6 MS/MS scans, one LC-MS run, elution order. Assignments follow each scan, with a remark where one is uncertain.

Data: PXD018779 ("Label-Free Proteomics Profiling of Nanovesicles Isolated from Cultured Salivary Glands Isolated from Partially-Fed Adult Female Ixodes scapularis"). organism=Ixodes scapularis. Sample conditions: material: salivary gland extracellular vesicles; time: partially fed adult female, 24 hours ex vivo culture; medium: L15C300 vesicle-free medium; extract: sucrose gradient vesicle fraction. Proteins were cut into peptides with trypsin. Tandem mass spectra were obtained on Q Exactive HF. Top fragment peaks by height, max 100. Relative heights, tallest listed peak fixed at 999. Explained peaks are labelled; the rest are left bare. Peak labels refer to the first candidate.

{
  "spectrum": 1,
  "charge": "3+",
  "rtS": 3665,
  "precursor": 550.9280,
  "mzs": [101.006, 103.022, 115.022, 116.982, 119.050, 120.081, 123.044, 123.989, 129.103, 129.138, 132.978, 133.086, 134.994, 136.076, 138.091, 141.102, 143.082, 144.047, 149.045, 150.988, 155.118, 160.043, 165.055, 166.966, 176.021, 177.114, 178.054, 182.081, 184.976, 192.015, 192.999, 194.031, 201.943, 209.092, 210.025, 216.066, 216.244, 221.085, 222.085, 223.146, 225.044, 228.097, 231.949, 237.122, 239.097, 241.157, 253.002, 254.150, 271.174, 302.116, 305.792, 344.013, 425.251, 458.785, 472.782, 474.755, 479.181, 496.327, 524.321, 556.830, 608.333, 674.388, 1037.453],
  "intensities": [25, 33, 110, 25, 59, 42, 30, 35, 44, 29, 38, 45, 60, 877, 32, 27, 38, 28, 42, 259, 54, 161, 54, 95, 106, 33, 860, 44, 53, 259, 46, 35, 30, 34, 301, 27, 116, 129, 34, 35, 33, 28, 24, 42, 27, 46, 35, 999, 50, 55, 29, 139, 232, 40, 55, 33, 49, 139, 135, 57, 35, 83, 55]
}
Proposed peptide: not identified

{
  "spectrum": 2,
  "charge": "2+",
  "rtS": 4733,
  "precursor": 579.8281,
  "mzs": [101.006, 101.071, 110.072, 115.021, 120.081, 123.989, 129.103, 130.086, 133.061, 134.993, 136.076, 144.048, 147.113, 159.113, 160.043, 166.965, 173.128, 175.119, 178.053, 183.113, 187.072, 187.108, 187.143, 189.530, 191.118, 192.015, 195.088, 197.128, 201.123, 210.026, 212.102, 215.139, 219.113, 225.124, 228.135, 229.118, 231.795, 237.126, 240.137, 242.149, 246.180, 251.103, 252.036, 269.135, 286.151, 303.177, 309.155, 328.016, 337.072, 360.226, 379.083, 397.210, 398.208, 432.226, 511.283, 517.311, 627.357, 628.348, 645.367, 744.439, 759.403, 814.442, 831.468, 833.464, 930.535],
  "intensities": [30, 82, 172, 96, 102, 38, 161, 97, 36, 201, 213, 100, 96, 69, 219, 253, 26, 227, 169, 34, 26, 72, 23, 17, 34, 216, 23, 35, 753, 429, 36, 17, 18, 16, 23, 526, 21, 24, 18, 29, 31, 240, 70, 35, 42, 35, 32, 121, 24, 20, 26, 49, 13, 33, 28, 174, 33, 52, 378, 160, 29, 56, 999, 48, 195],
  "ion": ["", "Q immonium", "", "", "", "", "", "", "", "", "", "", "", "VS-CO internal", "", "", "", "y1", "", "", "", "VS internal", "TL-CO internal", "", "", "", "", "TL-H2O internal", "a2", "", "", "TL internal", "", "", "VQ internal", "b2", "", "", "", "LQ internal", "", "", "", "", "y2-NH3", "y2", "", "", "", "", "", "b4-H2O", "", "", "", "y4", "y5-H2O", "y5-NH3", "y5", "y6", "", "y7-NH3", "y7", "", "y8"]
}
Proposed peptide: DLVSVQTLQR (firm)
Intensity explained: 52%
Bonds covered: 7 of 9

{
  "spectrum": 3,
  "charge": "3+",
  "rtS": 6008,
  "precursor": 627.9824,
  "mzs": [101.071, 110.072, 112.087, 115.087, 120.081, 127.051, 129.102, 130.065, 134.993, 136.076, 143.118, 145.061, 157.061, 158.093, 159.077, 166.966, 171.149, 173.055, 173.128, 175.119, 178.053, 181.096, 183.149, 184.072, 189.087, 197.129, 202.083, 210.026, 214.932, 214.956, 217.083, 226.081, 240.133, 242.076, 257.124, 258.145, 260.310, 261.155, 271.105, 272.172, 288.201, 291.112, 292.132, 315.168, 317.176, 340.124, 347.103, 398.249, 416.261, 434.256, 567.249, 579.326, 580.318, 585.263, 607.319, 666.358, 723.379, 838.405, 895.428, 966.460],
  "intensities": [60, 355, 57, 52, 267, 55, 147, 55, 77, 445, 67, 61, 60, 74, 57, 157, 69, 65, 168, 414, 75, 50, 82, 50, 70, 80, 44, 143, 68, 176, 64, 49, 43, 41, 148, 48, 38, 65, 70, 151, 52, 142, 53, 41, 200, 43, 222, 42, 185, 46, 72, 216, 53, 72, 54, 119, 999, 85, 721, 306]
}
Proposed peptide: no peptide assigned

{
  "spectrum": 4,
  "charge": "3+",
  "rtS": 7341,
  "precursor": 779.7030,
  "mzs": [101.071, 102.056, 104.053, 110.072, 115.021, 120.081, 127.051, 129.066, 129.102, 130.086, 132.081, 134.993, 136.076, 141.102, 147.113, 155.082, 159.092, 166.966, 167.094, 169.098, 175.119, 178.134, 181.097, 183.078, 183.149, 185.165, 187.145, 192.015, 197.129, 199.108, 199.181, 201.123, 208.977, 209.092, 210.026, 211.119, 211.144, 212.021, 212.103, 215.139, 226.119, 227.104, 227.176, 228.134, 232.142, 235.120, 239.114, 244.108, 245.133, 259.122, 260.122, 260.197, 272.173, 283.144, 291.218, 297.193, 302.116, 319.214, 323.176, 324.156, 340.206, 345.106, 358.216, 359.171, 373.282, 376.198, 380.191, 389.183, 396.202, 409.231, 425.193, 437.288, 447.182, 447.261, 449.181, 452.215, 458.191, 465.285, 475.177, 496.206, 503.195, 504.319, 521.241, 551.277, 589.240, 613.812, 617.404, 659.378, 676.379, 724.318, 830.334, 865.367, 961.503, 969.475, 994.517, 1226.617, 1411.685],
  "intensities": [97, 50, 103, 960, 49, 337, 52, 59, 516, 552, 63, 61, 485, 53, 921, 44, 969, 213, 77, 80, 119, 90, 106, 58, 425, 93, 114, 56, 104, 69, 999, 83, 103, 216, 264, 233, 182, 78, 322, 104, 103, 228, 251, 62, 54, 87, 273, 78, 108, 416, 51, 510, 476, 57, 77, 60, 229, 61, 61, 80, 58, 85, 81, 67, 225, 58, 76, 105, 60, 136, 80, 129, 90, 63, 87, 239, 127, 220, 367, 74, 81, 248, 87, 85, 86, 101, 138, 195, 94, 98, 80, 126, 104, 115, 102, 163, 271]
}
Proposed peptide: not identified

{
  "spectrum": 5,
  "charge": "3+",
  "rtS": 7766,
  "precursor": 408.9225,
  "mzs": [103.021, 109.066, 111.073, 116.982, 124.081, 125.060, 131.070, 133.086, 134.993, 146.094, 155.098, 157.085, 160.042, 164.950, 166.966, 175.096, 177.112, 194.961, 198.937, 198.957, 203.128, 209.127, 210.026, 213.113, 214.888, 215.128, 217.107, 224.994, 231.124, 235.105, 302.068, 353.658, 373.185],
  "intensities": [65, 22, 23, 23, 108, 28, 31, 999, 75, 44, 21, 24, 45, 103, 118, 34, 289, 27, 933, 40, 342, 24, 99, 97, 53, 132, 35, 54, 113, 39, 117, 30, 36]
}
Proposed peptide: unknown

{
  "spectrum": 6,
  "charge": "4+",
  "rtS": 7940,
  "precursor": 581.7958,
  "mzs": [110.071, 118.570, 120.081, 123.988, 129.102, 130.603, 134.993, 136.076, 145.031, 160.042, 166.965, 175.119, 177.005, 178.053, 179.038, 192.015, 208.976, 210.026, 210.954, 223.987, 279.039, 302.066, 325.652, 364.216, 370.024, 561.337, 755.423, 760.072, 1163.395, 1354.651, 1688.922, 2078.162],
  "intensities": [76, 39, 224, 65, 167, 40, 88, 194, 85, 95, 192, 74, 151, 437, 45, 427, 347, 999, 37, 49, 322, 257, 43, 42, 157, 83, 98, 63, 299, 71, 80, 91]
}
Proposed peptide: not identified